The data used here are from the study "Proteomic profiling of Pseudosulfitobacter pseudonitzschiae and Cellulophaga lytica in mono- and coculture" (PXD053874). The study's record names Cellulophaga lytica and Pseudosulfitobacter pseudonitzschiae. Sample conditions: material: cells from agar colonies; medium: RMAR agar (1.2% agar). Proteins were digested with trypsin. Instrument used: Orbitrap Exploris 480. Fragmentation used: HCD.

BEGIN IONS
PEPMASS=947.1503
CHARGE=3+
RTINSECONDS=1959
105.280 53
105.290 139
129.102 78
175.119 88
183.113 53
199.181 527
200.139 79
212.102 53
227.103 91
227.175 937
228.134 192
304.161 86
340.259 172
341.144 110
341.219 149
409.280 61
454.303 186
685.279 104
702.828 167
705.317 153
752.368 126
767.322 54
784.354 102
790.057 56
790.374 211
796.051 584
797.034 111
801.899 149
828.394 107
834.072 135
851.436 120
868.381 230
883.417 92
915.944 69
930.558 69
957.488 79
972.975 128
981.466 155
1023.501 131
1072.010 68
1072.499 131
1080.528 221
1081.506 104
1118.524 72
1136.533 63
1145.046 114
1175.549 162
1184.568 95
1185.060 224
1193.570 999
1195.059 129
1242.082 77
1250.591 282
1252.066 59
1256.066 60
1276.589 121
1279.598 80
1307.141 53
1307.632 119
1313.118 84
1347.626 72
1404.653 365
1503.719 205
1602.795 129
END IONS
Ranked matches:
  ILINPENTNEVVVGATGHLYSANEER (almost certain)
Modifications: none
Molecular formula: C122H195N35O43
Intensity explained: 74%
Backbone bonds with an ion: 20 of 25
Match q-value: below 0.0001
Source protein: Glycosyl hydrolase BNR repeat-containing protein (Celly_1400, F0RHW3)
Measured neutral mass: 2838.429 Da
Peak annotations: 175.12 [y1] | 199.18 [a2] | 200.14 [internal IN-CO] | 212.10 [internal NP] | 227.10 [internal PE] | 227.18 [b2] | 228.13 [internal IN] | 304.16 [y2] | 340.26 [b3] | 341.14 [internal NPE] | 341.22 [internal LIN] | 454.30 [b4] | 685.28 [internal PENTNE] | 702.83 [y13^2+] | 705.32 [y6] | 752.37 [y14^2+] | 801.90 [y15^2+] | 851.44 [y16^2+] | 868.38 [y7] | 972.98 [y18^2+] | 981.47 [y8] | 1023.50 [y19^2+] | 1072.01 [y20-NH3^2+] | 1080.53 [y20^2+] | 1118.52 [y9] | 1136.53 [y21-NH3^2+] | 1145.05 [y21^2+] | 1175.55 [y10] | 1184.57 [y22-H2O^2+] | 1185.06 [y22-NH3^2+] | 1193.57 [y22^2+] | 1242.08 [y23-NH3^2+] | 1250.59 [y23^2+] | 1276.59 [y11] | 1307.14 [y24^2+] | 1307.63 [y24^2+ isotope] | 1347.63 [y12] | 1404.65 [y13] | 1503.72 [y14] | 1602.80 [y15]